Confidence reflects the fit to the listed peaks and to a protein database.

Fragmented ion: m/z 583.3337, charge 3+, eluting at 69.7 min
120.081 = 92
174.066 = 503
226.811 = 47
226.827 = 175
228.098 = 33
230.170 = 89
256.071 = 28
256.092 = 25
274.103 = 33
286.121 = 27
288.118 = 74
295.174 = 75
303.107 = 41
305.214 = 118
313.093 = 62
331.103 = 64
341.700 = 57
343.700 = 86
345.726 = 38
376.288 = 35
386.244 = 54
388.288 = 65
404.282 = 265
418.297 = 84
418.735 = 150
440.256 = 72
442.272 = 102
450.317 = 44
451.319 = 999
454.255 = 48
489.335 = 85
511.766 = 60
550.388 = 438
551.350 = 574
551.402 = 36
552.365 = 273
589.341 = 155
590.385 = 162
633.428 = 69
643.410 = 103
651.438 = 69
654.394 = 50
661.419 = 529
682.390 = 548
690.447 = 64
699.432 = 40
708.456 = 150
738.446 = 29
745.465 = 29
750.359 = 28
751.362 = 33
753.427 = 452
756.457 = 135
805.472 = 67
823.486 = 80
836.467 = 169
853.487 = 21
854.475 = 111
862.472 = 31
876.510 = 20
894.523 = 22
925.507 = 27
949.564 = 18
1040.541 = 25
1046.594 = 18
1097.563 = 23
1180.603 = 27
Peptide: [TMTpro]-VFMATAN[Deamidated]GTVK[TMTpro]
Chance of being right: 99%
Chemical formula: C66[13C]14H132N14[15N]4O22S; Monoisotopic mass: 1746.9835 Da; Mass error: -2.4 ppm; Share of listed intensity explained: 56%
Explained peaks: imm(F) = 120.081, internal N[Deamidated]GT-H2O = 256.092, internal N[Deamidated]GT = 274.103, internal TAN[Deamidated] = 288.118, whole tag = 305.214, y_4-H2O++ = 345.726, a_1 = 376.288, b_1 = 404.282, y_1 = 451.319, y_2 = 550.388, b_2 = 551.350, y_3-H2O = 633.428, y_3 = 651.438, a_3 = 654.394, b_3 = 682.390, y_4-H2O = 690.447, y_4 = 708.456, b_4 = 753.427, y_5-H2O = 805.472, y_5 = 823.486, b_5-H2O = 836.467, b_5 = 854.475, y_6-H2O = 876.510, y_6 = 894.523, b_6 = 925.507, b_7 = 1040.541, b_8 = 1097.563, b_9-H2O = 1180.603

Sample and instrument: The sample was digested using trypsin. Recorded on Orbitrap Fusion Lumos.